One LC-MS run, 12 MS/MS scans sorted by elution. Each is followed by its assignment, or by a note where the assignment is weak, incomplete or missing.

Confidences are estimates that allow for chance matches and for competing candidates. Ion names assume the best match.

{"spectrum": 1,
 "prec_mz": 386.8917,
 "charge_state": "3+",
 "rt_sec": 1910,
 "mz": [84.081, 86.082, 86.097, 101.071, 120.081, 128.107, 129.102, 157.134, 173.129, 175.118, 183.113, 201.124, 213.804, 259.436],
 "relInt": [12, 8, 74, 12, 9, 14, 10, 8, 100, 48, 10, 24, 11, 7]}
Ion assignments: none made
Putative IDs: unknown

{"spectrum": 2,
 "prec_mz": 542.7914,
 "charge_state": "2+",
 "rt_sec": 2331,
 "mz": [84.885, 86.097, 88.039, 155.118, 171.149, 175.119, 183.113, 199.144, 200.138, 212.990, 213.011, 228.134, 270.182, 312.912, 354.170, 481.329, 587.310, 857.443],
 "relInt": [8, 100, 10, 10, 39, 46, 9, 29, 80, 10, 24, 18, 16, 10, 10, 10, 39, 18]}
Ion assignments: 175.119: y1 +R, 587.310: y5, 857.443: y8 +GNV, 228.134: b2 +NL, 200.138: a2, 86.097: imm(L/I)
Putative IDs:
  NLGNVPSVER - 0.65

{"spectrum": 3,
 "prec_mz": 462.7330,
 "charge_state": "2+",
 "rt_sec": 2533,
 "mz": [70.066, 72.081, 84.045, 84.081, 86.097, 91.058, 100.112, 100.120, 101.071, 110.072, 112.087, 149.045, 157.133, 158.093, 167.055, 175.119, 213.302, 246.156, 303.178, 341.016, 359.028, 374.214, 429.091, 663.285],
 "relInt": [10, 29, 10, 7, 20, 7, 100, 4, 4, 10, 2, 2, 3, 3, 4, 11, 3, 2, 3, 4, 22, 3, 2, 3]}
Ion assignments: none made
Putative IDs: unassigned

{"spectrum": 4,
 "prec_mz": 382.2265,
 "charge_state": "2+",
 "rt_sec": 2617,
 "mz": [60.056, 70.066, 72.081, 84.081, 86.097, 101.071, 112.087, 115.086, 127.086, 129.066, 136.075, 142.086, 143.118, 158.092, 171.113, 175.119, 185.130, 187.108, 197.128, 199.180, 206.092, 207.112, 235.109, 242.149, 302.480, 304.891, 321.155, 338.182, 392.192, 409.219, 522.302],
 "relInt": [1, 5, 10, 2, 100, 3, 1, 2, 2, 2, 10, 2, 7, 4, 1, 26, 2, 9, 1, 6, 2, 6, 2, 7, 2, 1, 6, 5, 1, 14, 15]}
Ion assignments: 175.119: y1 +R, 338.182: y2 +Y, 409.219: y3 +A, 522.302: y4 +L, 129.066: b2 +AG, 242.149: b3 +L, 158.092: y1-NH3, 321.155: y2-NH3, 392.192: y3-NH3, 101.071: a2, 143.118: int GL-CO, 171.113: int GL, 185.130: int LA, 207.112: int AY-CO, 235.109: int AY, 86.097: imm(L/I), 112.087: imm(R-NH3), 136.075: imm(Y)
Putative IDs:
  AGLLAYR - 0.80

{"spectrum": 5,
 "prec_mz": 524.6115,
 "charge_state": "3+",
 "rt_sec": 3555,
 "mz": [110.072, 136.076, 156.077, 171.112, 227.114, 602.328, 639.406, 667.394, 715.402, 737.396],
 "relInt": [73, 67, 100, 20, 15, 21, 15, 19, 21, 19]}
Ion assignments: 737.396: y7, 171.112: b2 +IG, 110.072: imm(H), 136.076: imm(Y)
Putative IDs:
  IGAVEIDHAYAGLSR - 0.60

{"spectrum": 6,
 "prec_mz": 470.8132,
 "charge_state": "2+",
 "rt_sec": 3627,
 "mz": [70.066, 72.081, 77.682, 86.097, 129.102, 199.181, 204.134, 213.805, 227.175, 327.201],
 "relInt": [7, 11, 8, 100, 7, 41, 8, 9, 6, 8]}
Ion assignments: 204.134: y2 +GK, 227.175: b2 +LI, 129.102: y1-H2O, 199.181: a2, 327.201: int VVQ, 72.081: imm(V), 86.097: imm(L/I)
Putative IDs:
  LIVVQLAGK - 0.30

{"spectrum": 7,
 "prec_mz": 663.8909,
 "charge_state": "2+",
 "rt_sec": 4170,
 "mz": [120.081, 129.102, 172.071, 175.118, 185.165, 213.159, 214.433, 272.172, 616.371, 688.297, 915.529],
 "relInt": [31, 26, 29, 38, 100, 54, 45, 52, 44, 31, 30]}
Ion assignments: 175.118: y1 +R, 616.371: y6, 915.529: y9 +LAD, 213.159: b2 +LV, 185.165: a2
Putative IDs:
  LVAQLADAGLVTR - 0.90

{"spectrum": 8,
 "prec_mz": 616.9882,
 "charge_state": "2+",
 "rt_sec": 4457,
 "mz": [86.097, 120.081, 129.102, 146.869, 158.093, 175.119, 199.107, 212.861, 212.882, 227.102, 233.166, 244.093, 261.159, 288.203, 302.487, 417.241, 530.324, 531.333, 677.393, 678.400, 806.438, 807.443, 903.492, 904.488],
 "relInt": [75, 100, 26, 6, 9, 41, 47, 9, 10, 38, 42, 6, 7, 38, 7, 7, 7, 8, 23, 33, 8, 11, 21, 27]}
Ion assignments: none made
Putative IDs: no peptide assigned

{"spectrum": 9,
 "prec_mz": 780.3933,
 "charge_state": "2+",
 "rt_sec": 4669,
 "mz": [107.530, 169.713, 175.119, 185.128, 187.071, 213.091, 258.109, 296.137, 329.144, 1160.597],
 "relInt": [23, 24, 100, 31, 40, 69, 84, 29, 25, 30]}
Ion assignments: 175.119: y1 +R, 1160.597: y11, 187.071: b2 +DA, 258.109: b3 +A, 329.144: b4 +A
Putative IDs:
  DAAAASAENPFAVVAR - 0.90

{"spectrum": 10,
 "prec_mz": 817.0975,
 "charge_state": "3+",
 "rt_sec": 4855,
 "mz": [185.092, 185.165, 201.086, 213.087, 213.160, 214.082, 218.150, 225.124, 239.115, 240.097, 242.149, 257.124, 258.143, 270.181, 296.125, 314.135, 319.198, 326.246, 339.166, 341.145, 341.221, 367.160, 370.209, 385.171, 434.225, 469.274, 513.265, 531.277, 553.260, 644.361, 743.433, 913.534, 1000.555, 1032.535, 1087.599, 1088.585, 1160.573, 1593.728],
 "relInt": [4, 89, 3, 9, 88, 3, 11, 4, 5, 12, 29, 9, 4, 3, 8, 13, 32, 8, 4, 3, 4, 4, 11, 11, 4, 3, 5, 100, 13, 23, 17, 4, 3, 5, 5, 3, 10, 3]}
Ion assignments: none made
Putative IDs: unidentified

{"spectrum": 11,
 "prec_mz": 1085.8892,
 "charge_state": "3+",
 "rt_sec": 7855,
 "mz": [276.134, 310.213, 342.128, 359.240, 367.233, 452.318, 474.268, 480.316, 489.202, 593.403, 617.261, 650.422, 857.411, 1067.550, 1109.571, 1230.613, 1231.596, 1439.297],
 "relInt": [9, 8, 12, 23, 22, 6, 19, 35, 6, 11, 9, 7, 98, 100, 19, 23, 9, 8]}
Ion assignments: none made
Putative IDs: unidentified

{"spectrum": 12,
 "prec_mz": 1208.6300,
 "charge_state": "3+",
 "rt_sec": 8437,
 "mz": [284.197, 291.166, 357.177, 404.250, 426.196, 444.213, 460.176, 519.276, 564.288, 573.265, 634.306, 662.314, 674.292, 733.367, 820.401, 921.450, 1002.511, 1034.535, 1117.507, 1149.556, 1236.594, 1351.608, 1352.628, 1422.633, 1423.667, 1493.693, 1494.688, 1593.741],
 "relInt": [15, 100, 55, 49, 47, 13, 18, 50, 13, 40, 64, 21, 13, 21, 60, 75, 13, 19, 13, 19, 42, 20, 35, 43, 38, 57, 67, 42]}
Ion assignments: none made
Putative IDs: no reliable match

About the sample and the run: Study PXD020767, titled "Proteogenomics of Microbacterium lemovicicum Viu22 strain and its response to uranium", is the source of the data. Organism(s): Microbacterium sp. LEw-1055. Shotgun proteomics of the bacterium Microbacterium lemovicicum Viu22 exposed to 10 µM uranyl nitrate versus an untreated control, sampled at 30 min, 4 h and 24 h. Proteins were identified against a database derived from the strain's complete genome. Recorded for this sample: strain: Viu22. Protease for the digest: trypsin. Note that the instrument was Q Exactive HF.